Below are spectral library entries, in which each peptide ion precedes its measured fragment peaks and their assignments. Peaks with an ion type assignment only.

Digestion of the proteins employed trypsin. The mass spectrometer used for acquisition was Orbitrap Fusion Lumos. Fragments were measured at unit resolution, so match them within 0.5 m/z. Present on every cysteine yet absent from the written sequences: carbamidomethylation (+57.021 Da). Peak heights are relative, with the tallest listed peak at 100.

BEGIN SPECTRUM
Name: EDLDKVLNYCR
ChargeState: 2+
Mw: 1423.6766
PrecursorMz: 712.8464
(136.09,3) <Imm-Y>
(175.08,12) <y1>
(217.12,4) <a2>
(245.06,27) <b2>
(318.15,8) <y2-NH3>
(335.16,8) <y2>
(340.14,6) <b3-H2O>
(358.20,4) <b3>
(455.11,5) <b4-H2O>
(473.11,7) <b4>
(476.85,15) <y7++>
(481.17,5) <y3-NH3>
(498.15,14) <y3>
(534.23,8) <y8++>
(590.80,9) <y9++>
(595.17,4) <y4-NH3>
(601.23,3) <b5>
(612.25,42) <y4>
(648.28,3) <y10++>
(672.30,3) <a6>
(682.29,13) <b6-H2O>
(700.34,11) <b6>
(703.89,17) <p-H2O++>
(708.33,5) <y5-NH3>
(725.28,100) <y5>
(807.33,2) <y6-NH3>
(813.38,2) <b7>
(824.32,85) <y6>
(825.29,4) <y6 13C>
(935.39,2) <y7-NH3>
(952.40,15) <y7>
END SPECTRUM
Confidence: 99%